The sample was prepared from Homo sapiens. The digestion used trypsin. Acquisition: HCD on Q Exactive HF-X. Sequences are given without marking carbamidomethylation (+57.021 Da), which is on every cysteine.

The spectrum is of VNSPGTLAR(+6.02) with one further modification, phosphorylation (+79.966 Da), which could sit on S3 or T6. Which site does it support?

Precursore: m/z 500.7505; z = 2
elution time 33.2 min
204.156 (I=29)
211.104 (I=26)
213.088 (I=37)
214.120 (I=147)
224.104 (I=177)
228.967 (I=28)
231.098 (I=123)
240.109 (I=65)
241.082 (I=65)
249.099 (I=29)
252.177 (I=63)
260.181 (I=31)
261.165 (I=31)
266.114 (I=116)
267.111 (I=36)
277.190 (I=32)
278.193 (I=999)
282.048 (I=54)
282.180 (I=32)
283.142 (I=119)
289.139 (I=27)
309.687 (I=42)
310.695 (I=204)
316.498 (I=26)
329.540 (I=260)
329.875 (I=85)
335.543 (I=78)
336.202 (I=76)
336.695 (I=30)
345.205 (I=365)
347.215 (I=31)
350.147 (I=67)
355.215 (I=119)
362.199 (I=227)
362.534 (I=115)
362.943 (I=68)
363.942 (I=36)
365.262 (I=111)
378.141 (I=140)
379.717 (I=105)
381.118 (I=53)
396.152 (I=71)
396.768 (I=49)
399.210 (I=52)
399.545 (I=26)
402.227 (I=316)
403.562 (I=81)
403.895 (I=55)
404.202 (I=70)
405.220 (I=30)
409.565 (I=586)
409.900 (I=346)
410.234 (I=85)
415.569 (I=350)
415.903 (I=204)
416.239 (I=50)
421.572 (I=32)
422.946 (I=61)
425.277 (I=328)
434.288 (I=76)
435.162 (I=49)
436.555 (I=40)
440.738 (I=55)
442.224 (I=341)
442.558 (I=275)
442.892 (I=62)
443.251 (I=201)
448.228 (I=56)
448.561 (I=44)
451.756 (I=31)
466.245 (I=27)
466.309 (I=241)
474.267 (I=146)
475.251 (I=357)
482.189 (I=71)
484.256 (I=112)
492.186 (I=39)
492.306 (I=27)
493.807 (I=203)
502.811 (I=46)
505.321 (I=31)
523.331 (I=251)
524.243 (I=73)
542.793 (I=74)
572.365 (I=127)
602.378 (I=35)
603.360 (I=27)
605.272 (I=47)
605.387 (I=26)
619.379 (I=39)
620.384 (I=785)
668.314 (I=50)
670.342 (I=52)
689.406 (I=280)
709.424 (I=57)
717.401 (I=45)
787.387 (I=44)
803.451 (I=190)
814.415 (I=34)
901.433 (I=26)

The modification is placed on S3, which gives VNS(+79.97)PGTLAR(+6.02). Supporting ion data: y4 at 466.309, y5 at 523.331 and y6 at 620.384. Fit: S3, not T6.

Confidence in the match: firm, 99%
Ion assignments:
m/z 214.120: b2
m/z 252.177: y2
m/z 283.142: b3-H3PO4
m/z 310.695: y6++
m/z 345.205: y7-H3PO4++
m/z 365.262: y3
m/z 381.118: b3
m/z 402.227: y8-H3PO4++
m/z 466.309: y4
m/z 505.321: y5-H2O
m/z 523.331: y5
m/z 602.378: y6-H2O
m/z 603.360: y6-NH3
m/z 620.384: y6
m/z 689.406: y7-H3PO4
m/z 787.387: y7
m/z 803.451: y8-H3PO4
m/z 901.433: y8